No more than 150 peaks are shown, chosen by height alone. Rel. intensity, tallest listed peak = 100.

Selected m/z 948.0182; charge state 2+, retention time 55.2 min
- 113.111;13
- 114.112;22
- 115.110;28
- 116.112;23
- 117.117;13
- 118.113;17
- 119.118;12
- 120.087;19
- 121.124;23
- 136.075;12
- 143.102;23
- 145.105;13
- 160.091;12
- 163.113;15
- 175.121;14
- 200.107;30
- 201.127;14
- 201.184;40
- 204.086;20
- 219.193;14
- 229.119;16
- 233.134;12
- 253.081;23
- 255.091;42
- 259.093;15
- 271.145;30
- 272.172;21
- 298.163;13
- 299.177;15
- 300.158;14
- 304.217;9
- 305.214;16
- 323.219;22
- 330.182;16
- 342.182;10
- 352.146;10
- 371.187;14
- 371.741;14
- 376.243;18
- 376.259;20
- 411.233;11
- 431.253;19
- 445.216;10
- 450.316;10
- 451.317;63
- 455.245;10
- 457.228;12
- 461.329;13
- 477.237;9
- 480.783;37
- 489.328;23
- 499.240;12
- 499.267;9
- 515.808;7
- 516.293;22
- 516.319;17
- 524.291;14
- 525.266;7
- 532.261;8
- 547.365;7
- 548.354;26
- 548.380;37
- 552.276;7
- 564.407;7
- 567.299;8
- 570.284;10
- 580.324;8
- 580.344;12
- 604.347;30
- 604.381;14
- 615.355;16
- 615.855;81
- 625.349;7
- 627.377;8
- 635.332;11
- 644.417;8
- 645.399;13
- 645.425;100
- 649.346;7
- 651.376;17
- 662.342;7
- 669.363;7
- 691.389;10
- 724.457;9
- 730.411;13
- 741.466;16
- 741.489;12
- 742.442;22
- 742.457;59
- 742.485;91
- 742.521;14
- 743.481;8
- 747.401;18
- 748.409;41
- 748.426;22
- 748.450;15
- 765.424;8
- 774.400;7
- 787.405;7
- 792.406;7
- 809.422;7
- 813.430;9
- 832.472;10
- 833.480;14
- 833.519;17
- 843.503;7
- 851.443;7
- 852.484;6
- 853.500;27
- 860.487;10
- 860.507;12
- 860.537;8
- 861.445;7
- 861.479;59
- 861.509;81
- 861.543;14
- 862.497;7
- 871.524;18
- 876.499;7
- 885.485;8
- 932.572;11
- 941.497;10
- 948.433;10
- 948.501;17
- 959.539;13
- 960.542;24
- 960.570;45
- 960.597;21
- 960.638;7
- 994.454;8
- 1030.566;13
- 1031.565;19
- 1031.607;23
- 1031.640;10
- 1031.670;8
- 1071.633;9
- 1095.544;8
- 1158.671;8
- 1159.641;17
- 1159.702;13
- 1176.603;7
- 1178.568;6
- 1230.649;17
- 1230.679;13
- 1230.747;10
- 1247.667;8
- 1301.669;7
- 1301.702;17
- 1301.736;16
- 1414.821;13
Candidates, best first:
#1 (+304.21)-ALDSGIVAQAALDVFT (confidence 90%)
Mods: an iTRAQ 8-plex tag on the N-terminus; Chemical formula: C78[13C]7H139N20[15N]O27; Monoisotopic mass: 1894.0354 Da; Precursor error: -7.2 ppm; Matched intensity: 19%; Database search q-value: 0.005; Peptide ends: one end was not made by the enzyme
Annotated peaks: 376.243: b1; 489.328: b2; 604.347: b3; 691.389: b4; 748.409: b5; 861.509: b6; 960.570: b7; 1031.607: b8; 1159.641: b9; 1230.679: b10; 1301.736: b11; 1414.821: b12; 730.411: b5-H2O; 461.329: a2; 932.572: a7; 113.111: tag reporter; 114.112: tag reporter; 115.110: tag reporter; 116.112: tag reporter; 117.117: tag reporter; 118.113: tag reporter; 119.118: tag reporter

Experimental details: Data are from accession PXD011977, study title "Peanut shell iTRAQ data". The analysed material came from Arachis hypogaea. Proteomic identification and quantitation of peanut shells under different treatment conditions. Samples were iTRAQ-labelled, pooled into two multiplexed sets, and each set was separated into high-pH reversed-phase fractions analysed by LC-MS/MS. Recorded for this sample: run type: fraction series; material: shell; extract: high-pH reversed-phase peptide fraction; itraq channels: mixed treatment conditions. The peptides result from digestion with trypsin. Mass spectrometer: TripleTOF 5600.